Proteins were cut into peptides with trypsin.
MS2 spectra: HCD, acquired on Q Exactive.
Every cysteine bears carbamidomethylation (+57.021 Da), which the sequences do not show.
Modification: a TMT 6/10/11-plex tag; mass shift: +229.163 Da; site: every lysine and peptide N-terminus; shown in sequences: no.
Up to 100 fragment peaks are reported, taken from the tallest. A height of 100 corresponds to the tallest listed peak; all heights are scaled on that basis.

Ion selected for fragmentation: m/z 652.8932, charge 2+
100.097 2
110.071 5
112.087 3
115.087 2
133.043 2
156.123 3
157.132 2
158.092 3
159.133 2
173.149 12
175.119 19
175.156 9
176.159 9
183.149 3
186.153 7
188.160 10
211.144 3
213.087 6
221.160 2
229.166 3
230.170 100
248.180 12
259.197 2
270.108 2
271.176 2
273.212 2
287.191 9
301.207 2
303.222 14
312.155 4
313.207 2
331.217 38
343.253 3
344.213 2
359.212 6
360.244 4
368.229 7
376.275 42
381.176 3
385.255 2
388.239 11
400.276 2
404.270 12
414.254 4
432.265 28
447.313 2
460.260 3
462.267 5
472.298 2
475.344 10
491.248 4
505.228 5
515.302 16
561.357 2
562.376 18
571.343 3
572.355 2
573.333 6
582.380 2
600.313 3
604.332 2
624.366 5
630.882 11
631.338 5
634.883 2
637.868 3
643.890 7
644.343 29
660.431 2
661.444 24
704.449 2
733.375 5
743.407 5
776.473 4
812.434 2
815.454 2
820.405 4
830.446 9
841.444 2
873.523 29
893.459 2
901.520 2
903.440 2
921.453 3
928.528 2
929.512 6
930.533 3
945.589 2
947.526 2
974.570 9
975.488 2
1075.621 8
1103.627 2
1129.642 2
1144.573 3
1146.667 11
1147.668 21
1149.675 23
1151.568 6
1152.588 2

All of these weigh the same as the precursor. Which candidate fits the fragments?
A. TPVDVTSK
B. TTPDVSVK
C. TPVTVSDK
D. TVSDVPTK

B; TTPDVSVK. b and y ions that find a matching peak: 4 for A, 13 for B, 4 for C and 4 for D.

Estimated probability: 99%
Annotation:
- 230.170: tag ion
- 376.275: y1+
- 331.217: b1+
- 873.523: y6+
- 644.343: b4+
- 432.265: b2+
- 661.444: y4+
- 562.376: y3+
- 303.222: a1+
- 404.270: a2+
- 475.344: y2+
- 974.570: y7+
- 830.446: b6+
- 643.890: parent-H2O++
- 929.512: b7+
- 743.407: b5+
- 414.254: b2-H2O+
- 776.473: y5+
- 312.155: internal PDV
- 901.520: a7+
- 812.434: b6-H2O+